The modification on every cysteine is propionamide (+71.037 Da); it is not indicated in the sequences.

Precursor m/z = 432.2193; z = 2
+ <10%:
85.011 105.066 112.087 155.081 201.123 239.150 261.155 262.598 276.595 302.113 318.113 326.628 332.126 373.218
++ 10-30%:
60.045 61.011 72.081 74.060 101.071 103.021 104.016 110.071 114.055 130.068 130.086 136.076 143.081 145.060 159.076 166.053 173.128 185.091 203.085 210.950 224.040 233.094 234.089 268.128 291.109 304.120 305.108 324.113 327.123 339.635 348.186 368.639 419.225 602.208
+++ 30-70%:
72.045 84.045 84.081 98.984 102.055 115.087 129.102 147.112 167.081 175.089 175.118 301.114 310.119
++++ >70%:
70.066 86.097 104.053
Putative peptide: MAELASNK, 0.85
Modified residues: none; Formula: C35H62N10O13S; Monoisotopic mass: 862.4219 Da; Share of listed intensity explained: 36%; Bonds covered: 6 of 7; Termini: one end was not made by the enzyme
Fragment annotation: [(60.045, "imm. S"), (84.045, "imm. E-H2O"), (84.081, "imm. K-NH3"), (86.097, "imm. L/I"), (102.055, "imm. E"), (104.053, "imm. M"), (129.102, "y1-H2O"), (130.086, "y1-NH3"), (147.112, "y1"), (175.089, "a2"), (203.085, "b2"), (261.155, "y2"), (332.126, "b3"), (348.186, "y3"), (419.225, "y4")]

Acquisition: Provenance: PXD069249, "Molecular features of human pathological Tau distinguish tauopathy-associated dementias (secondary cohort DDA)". This one is from Homo sapiens. Sample details: material: brain tissue, Brodmann area 39; extract: sarkosyl-insoluble fraction; clinical group: progressive supranuclear palsy. Cleaved with trypsin. Which instrument and fragmentation? Q Exactive HF and HCD.